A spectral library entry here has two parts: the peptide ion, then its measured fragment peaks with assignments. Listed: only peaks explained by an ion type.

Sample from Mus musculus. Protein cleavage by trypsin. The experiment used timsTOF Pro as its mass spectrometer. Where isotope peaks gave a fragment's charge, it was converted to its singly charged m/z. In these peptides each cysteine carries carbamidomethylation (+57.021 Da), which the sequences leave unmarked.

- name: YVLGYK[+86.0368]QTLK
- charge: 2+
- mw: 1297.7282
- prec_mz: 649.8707
#m/z	Abundance	Ion
235.144	10	a2
263.138	10	b2
361.240	2	y3
376.222	3	b3
435.221	1	internal GYK[+86.0368]
489.304	4	y4
568.307	1	b9-NH3++
596.313	2	b5
703.435	11	y5
810.441	2	b6
866.496	11	y6
923.518	57	y7
1036.604	100	y8
1135.670	4	y9
1298.729	67	prec
Reliability: fairly confident

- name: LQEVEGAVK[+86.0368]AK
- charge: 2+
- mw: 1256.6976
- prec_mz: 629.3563
#m/z	Abundance	Ion
218.149	2	y2
225.124	3	b2-NH3
242.150	9	b2
371.195	17	b3
432.281	6	y3
444.268	3	y8++
453.229	2	b4-NH3
470.258	17	b4
531.347	10	y4
563.806	9	y10-H2O++
571.313	3	a5
582.278	4	b5-NH3
599.307	7	b5
602.392	6	y5
659.410	35	y6
770.449	1	y7-H2O
788.449	76	y7
887.523	53	y8
998.541	2	y9-H2O
999.540	2	y9-NH3
1016.561	100	y9
1127.587	6	y10-NH3
1144.614	24	y10
1257.706	95	prec
Reliability: fairly confident

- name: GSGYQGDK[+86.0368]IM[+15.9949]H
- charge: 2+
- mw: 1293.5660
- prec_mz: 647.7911
#m/z	Abundance	Ion
303.110	2	y2
365.144	3	b4
416.190	2	y3
493.204	8	b5
538.741	1	y8-NH3++
630.327	1	y4
745.355	3	y5
802.377	23	y6
861.378	1	b8-H2O
879.393	2	b8
912.409	2	y7-H2O
913.416	5	y7-NH3
930.431	10	y7
1121.480	1	b10-H2O
1139.512	2	b10
1150.524	5	y9
1237.546	3	y10
1294.578	100	prec
Reliability: fairly confident